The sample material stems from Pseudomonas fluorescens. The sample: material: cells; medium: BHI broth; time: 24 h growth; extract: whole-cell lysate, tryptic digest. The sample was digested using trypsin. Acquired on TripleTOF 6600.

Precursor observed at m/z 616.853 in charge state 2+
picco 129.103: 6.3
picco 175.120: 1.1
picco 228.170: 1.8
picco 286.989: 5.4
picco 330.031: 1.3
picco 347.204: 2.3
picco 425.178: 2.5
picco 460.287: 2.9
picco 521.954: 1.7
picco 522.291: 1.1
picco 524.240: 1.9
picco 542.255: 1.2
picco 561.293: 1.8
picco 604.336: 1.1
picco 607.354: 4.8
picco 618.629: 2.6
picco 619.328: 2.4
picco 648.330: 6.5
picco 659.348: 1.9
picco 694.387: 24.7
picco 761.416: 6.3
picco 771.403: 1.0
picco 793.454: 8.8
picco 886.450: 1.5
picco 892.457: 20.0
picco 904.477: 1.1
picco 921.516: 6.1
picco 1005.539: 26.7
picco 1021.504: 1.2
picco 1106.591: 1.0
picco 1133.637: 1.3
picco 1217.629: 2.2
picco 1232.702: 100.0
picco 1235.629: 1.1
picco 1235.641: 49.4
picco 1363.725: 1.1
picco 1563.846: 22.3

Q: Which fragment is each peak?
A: y1 = 175.120, y5 = 561.293, y6 = 648.330, y7 = 761.416, y8 = 892.457, y9 = 1005.539, y10 = 1133.637, b2 = 228.170, prec = 1232.702

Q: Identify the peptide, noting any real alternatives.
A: VKIMLSGEVTR, 99%

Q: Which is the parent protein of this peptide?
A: Large ribosomal subunit protein uL15 (rplO, C3K2V7), residues 108 to 118.

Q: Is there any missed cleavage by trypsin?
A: Missed sites: 1, after K2.

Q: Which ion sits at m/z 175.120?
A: m/z 175.120, ion y1, the last residue (R), charge 1+.

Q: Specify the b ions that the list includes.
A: b2.